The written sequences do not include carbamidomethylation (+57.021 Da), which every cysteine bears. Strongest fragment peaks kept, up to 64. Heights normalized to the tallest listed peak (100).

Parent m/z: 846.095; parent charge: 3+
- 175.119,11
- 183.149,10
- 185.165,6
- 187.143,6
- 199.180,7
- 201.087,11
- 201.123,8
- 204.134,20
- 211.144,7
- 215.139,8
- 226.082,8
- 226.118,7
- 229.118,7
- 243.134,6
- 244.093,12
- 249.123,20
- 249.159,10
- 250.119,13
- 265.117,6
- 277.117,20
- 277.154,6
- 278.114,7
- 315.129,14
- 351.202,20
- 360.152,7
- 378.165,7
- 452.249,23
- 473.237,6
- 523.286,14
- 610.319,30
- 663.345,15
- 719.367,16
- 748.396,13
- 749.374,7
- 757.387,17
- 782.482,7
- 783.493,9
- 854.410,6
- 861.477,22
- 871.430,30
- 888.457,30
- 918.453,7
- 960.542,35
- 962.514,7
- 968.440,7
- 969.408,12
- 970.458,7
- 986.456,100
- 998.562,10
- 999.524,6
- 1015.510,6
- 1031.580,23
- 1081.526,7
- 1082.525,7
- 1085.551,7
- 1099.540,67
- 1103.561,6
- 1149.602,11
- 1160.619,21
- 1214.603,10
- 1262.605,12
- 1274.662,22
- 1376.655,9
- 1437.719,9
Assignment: FETLKEIVAENYIDNFSATFGK
Confidence: 99%
PTMs: none | Calculated monoisotopic mass: 2535.2533 Da | Intensity explained: 76% | Protein match: Uncharacterized protein (107981147, A0A7M7J0H0) | Position in protein: 231-252 | Protein's organism: Nasonia vitripennis | Measured neutral mass: 2535.263 Da | Stretches of unproven order: F1-E2, L4-I7, G21-K22
Matched peaks: y2 at 204.134 | y3 at 351.202 | y4 at 452.249 | y5 at 523.286 | y6 at 610.319 | y7 at 757.387 | y8 at 871.430 | y9 at 986.456 | y10 at 1099.540 | y11 at 1262.605 | y12 at 1376.655 | b2 at 277.117 | b3 at 378.165 | b7 at 861.477 | b8 at 960.542 | b9 at 1031.580 | b10 at 1160.619 | b11 at 1274.662 | b12 at 1437.719 | b12^2+ at 719.367 | y8-NH3 at 854.410 | y9-H2O at 968.440 | y10-H2O at 1081.526 | b3-H2O at 360.152 | b4-H2O at 473.237 | a2 at 249.123 | internal-TL-CO at 187.143 | internal-AE at 201.087 | internal-ID-CO at 201.123 | internal-TL at 215.139 | internal-EN-H2O at 226.082 | internal-ID at 229.118 | internal-EI at 243.134 | internal-EN at 244.093 | internal-YI-CO at 249.159 | internal-NY-CO at 250.119 | internal-YI at 277.154 | internal-NY at 278.114 | internal-AEN at 315.129 | y10-H2O 13C at 1082.525

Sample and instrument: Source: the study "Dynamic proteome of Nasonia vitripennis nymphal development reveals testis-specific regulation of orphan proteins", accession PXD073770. Sample origin: Nasonia vitripennis. Peptides were produced with trypsin as the protease. The experiment used Q Exactive HF as its mass spectrometer.